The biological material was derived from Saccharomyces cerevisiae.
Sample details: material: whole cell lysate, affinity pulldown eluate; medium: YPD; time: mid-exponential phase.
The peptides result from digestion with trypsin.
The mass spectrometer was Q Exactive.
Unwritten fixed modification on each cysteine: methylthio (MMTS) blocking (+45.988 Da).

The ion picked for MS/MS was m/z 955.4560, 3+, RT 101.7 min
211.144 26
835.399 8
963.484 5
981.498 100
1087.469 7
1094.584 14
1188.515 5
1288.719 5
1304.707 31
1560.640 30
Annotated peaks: 981.498 [y9+]; 1094.584 [y10+]; 1304.707 [y12+]; 1087.469 [b11+]; 1188.515 [b12+]; 1560.640 [b15+]; 963.484 [y9-H2O+]; 211.144 [internal-PI]
Suggested sequence: GGAGDEEDRSITNEEPIIPSVDEHGLK
Match confidence: about even, 60%
Observed mass: 2863.346 Da